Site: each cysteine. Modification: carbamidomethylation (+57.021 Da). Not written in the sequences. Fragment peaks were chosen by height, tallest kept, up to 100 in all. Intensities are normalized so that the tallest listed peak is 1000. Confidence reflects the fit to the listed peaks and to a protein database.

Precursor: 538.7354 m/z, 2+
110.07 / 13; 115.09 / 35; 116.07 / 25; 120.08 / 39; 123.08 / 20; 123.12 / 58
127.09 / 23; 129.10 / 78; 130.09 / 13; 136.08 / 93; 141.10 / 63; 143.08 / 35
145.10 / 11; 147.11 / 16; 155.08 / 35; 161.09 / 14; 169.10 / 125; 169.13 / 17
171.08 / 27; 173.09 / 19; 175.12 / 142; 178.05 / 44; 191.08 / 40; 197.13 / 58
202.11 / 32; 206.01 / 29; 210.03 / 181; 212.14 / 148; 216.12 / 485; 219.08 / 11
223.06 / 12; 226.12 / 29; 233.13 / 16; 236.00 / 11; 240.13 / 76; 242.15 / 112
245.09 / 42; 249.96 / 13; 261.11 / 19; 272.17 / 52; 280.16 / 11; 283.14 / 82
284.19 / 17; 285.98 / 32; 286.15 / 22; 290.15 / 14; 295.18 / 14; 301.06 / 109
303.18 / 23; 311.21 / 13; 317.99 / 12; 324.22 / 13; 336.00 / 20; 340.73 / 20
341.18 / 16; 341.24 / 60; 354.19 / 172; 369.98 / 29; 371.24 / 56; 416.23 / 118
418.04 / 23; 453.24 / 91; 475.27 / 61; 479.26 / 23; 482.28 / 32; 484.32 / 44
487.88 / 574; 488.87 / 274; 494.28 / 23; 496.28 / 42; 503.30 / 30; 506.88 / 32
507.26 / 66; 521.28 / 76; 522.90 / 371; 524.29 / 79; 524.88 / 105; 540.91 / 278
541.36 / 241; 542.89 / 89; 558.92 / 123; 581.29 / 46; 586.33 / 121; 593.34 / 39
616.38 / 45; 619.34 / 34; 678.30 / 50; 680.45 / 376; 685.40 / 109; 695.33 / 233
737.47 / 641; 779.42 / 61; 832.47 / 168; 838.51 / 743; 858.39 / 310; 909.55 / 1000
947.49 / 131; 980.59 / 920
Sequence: M(+15.99)AYNFMQR 0.90
Molecular formula: C46H69N13O13S2; Error: -1.6 ppm; Matched intensity: 10%; Bond coverage: 5 of 7; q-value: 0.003; Protein: Ubiquinol oxidase (CHLRE_03g172500v5, A8IEF7); Protein's organism: Chlamydomonas reinhardtii; Measured neutral mass: 1075.456 Da; Stretches of unproven order: M1-A2, F5-M6
Peaks accounted for:
y6+	858.39
y5+	695.33
y1+	175.12
imm. Y	136.08
y5-NH3+	678.30
y4+	581.29
a2+	191.08
imm. F	120.08
b2-CH4SO+	155.08
y2+	303.18
y2-NH3+	286.15
b2+	219.08

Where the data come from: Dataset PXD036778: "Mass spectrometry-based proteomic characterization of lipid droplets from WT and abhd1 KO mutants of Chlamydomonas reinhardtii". Origin (species): Chlamydomonas reinhardtii. Sample conditions: material: isolated lipid droplets; treatment: nitrogen starvation; genotype: wild type. The digest was prepared with trypsin. MS/MS acquired on Q Exactive HF.